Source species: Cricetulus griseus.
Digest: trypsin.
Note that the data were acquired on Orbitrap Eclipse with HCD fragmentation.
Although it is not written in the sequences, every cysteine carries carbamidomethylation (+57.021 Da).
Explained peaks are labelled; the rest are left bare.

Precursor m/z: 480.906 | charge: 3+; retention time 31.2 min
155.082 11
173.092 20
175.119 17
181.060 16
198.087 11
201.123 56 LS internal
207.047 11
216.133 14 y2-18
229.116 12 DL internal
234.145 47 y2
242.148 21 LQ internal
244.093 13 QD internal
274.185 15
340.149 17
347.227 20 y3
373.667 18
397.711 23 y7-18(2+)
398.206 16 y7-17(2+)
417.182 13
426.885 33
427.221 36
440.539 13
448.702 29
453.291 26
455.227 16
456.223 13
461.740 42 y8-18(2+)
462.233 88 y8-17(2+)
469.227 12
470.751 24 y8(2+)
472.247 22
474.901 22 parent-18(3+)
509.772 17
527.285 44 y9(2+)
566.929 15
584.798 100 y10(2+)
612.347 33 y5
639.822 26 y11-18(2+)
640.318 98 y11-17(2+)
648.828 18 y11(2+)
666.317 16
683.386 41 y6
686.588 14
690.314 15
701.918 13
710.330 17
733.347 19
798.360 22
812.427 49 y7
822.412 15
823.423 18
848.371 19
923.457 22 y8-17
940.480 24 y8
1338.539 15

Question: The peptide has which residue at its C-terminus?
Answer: Lysine [K].

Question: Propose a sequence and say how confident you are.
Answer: GSQDLQEAHQLSK - 0.99

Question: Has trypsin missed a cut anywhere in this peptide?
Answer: No.

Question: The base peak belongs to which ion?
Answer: That's y10(2+) at m/z 584.798, in other words the last 10 residues (DLQEAHQLSK), charge 2+.

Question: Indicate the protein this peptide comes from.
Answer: Alanine--tRNA ligase (AARS, A0A8C2LLN4), residues 805 to 817 (shared; other genes: 1).